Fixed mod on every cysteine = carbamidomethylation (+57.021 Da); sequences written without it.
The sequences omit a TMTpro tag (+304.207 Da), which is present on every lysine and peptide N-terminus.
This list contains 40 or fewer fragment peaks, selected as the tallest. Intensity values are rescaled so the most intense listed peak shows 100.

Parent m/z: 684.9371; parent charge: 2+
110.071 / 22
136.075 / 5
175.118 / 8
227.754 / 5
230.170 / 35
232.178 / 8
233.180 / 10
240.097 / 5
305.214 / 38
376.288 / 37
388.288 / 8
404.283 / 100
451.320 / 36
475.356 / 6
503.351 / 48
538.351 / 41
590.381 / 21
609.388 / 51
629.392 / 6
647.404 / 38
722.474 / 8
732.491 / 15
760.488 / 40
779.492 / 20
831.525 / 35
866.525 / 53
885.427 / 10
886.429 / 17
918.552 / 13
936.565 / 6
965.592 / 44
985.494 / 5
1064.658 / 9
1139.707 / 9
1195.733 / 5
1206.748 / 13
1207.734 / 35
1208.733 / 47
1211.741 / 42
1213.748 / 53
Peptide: VVSGIASK
ID confidence: high, 99%
Modifications: only the fixed ones; Molecular formula: C49[13C]14H111N11[15N]4O17; Theoretical neutral mass: 1367.8633 Da; Bond coverage: 7 of 7; Protein match: Disks large-associated protein 5 (DLGAP5, Q15398); Protein positions: 554-561; Organism: Homo sapiens; Neutral mass: 1367.860 Da; Order not shown by the fragments: none
Fragment assignments: 451.32 (y1) | 538.35 (y2) | 609.39 (y3) | 722.47 (y4) | 779.49 (y5) | 866.53 (y6) | 965.59 (y7) | 404.28 (b1) | 503.35 (b2) | 590.38 (b3) | 647.40 (b4) | 760.49 (b5) | 831.53 (b6) | 918.55 (b7) | 629.39 (b4-H2O) | 376.29 (a1) | 475.36 (a2) | 732.49 (a5) | 305.21 (intact tag)

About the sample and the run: Organism: Homo sapiens. Experimental condition: material: cells. The protein sample was treated with trypsin for digestion. The fragmentation method was HCD.